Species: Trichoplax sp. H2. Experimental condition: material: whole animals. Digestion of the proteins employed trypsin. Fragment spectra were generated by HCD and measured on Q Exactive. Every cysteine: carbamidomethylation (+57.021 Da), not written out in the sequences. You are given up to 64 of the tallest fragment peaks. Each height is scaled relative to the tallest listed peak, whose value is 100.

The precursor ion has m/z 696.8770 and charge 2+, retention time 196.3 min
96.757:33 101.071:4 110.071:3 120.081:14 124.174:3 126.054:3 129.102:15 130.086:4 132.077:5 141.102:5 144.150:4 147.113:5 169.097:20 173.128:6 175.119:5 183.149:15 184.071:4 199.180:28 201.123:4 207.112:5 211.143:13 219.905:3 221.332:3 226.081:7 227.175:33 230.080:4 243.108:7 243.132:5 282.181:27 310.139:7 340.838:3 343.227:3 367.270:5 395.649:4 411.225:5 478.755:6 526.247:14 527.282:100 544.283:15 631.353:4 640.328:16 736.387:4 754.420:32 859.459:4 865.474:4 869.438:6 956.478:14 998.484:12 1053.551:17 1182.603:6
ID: IPAIEDPLPNGTR (prob. 99%)
Modifications: none
Matched intensity: 30%
Bonds covered: 9 of 12
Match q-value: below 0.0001
Observed mass: 1391.739 Da
Order not fixed by the main ion series: P9-T12
Ions assigned: 175.12 y1, 183.15 a2, 211.14 b2, 282.18 b3, 411.23 internal PAIE, 526.25 internal PAIED, 544.28 y5, 640.33 y12++, 736.39 b7, 754.42 y7, 869.44 y8, 998.48 y9, 1182.60 y11